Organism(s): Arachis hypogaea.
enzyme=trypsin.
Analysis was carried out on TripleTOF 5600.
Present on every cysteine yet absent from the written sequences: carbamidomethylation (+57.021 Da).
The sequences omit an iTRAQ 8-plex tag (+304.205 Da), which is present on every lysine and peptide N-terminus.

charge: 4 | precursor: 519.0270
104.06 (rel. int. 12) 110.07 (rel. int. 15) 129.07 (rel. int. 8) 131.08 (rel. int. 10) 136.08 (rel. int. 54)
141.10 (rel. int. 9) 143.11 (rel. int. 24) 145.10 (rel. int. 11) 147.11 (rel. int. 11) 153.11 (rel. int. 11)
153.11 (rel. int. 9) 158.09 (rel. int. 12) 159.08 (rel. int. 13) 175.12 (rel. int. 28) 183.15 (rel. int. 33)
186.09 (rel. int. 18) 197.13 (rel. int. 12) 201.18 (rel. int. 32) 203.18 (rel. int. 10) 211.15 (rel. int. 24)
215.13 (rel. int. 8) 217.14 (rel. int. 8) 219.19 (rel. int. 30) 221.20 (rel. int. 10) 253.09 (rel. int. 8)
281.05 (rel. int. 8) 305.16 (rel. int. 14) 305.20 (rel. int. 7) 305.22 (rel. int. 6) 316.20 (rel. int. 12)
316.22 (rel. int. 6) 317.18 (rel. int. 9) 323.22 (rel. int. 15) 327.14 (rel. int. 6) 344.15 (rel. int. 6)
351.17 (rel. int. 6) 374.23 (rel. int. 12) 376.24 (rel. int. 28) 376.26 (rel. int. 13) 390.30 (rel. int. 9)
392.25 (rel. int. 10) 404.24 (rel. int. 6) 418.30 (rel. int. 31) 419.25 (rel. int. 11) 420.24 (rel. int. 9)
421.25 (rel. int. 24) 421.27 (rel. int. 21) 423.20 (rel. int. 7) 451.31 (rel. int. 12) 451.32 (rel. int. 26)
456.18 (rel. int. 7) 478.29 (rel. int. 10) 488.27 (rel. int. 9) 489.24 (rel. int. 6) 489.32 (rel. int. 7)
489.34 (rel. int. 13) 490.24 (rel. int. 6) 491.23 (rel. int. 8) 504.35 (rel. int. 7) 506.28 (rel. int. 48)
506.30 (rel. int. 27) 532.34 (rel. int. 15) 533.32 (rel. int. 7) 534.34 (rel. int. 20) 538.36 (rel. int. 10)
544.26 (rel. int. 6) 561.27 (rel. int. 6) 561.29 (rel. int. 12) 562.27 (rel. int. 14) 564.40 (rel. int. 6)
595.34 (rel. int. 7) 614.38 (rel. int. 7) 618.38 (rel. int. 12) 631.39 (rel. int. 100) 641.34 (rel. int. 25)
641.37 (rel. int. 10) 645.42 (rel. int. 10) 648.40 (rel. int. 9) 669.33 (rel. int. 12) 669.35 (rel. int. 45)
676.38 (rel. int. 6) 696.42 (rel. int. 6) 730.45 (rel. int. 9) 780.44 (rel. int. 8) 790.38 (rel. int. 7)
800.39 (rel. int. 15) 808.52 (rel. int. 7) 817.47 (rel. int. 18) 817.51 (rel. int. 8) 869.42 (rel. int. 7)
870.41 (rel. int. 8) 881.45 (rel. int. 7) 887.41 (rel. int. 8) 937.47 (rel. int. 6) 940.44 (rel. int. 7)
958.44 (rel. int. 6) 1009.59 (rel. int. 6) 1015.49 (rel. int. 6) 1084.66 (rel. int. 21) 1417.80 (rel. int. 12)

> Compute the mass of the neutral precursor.
That works out to 2072.079 Da: (m/z − 1.00728) × 4.

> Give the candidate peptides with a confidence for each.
{"SNYMSAGQISVPIVFR": "confident"}

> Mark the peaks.
imm M (104.06) | imm Y (136.08) | y1-NH3 (158.09) | y1 (175.12) | y2-NH3 (305.16) | y5++ (316.20) | int(SAGQ) (344.15) | b1 (392.25) | y3-NH3 (404.24) | y3 (421.25) | a2 (478.29) | b2-H2O (488.27) | b2 (506.28) | y4 (534.34) | y5 (631.39) | a3 (641.37) | b3 (669.35) | y6 (730.45) | b4 (800.39) | y7 (817.51) | b5-H2O (869.42) | b5-NH3 (870.41) | b5 (887.41) | b6-H2O (940.44) | b7 (1015.49)

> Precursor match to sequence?
theoretical_mz=519.0331; error=-11.7 ppm.